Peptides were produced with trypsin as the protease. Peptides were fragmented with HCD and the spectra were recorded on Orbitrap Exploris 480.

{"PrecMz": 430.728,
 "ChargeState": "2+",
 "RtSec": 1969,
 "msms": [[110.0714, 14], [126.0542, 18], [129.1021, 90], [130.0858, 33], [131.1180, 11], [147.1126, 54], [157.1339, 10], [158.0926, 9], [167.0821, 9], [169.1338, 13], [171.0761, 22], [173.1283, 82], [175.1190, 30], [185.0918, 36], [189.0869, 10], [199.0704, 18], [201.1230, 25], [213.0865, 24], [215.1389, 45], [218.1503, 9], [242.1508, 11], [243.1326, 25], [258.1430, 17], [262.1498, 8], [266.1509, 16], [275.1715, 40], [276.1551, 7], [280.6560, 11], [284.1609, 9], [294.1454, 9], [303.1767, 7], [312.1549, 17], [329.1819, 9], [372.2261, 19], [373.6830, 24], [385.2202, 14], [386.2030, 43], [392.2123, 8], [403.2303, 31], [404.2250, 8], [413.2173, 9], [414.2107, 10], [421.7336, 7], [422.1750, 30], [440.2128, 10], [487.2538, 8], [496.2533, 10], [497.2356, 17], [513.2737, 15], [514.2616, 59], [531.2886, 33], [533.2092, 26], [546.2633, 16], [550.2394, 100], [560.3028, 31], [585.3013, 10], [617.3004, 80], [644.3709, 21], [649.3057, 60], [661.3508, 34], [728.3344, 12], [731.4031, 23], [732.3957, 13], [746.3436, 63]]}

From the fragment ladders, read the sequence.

At charge 2+, a precursor m/z of 430.728 gives a neutral mass of 859.441 Da.

y ions read from the C-terminal end; the starting point is water plus a proton (19.018):
y1 147.1126: +128.0948 = K
y2 218.1503: +71.0377 = A
y3 275.1715: +57.0212 = G
y4 403.2303: +128.0588 = Q
y5 531.2886: +128.0583 = Q
y6 644.3709: +113.0823 = L/I
y7 731.4031: +87.0322 = S
From the last y ion up to MH+: 129.05 = E

Result: ESLQQGAK, 859.440 Da (calculated). The masses do not tell L from I, so that choice is not read from the ladders.

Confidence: high
Identified fragments: 147.1126 = y1 +K, 218.1503 = y2 +A, 275.1715 = y3 +G, 403.2303 = y4 +Q, 531.2886 = y5 +Q, 266.1509 = y5^2, 644.3709 = y6 +L, 731.4031 = y7 +S, 129.1021 = y1-H2O, 130.0858 = y1-NH3, 201.1230 = y2-NH3, 258.1430 = y3-NH3, 385.2202 = y4-H2O, 386.2030 = y4-NH3, 514.2616 = y5-NH3, 199.0704 = b2-H2O, 312.1549 = b3-H2O, 440.2128 = b4-H2O, 189.0869 = a2, 329.1819 = SLQ internal